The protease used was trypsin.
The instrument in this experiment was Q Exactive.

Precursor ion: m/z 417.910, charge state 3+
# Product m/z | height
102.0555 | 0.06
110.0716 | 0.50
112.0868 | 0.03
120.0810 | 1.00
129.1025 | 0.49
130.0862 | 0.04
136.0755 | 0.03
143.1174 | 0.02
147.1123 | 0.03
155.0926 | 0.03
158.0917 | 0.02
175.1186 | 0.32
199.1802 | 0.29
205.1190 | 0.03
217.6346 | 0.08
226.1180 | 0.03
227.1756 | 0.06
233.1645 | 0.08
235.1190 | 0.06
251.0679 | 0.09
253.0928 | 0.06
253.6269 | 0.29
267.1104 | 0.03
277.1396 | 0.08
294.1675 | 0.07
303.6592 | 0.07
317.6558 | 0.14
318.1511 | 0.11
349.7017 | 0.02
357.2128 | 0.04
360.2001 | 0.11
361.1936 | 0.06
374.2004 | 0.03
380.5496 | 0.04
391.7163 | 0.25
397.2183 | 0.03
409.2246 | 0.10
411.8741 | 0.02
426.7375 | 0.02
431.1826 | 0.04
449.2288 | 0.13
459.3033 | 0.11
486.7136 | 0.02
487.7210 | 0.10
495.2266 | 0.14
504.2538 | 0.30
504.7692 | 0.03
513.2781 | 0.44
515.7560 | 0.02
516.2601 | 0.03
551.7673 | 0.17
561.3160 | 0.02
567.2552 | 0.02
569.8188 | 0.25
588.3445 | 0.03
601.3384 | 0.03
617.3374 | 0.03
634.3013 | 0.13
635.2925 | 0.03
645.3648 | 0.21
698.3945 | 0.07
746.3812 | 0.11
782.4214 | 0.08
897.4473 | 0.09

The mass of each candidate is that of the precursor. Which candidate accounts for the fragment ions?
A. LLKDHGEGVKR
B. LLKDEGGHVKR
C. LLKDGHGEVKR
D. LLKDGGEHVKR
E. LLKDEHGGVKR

The answer is A. Count the b and y ions that match: 12 for A, 8 for B, 9 for C, 8 for D and 10 for E.

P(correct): 0.99
Peak annotations: y1 at 175.1186; y4 at 459.3033; y5 at 588.3445; y6 at 645.3648; y7 at 782.4214; y7^2 at 391.7163; y8 at 897.4473; y8^2 at 449.2288; y9^2 at 513.2781; y10^2 at 569.8188; b2 at 227.1756; b7^2 at 397.2183; y1-17 at 158.0917; y9-17^2 at 504.7692; a2 at 199.1802; internal-LKD at 357.2128; E immonium at 102.0555; H immonium at 110.0716; R-17 immonium at 112.0868
Likely also present: HRPNELSGGQR/3 at m/z 417.55, with b2 at 294.1675; y3 at 360.2001; y5 at 504.2538; y6 at 617.3374; b5 at 634.3013; y7 at 746.3812